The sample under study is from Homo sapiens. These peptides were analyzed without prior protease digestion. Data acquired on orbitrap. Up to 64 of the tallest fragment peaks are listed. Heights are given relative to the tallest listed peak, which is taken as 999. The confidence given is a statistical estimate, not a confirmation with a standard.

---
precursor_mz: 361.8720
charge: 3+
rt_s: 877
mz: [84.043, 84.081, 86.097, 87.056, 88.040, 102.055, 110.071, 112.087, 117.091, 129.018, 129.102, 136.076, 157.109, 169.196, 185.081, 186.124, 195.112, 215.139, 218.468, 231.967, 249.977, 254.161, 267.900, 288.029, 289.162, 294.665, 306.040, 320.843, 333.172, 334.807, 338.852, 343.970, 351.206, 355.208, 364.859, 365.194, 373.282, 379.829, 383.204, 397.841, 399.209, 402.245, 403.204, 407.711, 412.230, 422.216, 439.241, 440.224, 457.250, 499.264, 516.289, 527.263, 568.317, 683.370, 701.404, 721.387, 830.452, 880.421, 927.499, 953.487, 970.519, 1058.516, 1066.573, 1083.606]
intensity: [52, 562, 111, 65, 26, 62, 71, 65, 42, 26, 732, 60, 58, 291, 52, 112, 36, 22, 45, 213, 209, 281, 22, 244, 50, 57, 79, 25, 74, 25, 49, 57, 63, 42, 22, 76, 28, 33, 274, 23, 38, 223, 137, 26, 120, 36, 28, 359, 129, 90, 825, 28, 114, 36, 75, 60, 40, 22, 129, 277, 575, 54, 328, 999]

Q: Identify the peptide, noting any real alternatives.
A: RPEGKNNRL
Confidence: 99%

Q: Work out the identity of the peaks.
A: [(402.245, "y3"), (516.289, "y4"), (701.404, "y6"), (351.206, "y6++"), (830.452, "y7"), (927.499, "y8"), (254.161, "b2"), (383.204, "b3"), (440.224, "b4"), (568.317, "b5"), (499.264, "y4-NH3"), (365.194, "b3-H2O"), (422.216, "b4-H2O"), (333.172, "b6-NH3++"), (355.208, "a3"), (412.230, "a4"), (1083.606, "precursor"), (84.043, "imm(E-H2O)"), (84.081, "imm(K-NH3)"), (86.097, "imm(L/I)"), (87.056, "imm(N)"), (102.055, "imm(E)"), (112.087, "imm(R-NH3)")]

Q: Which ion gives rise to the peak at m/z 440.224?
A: You are looking at b4 at m/z 440.224, which corresponds to the first 4 residues (RPEG), charge 1+.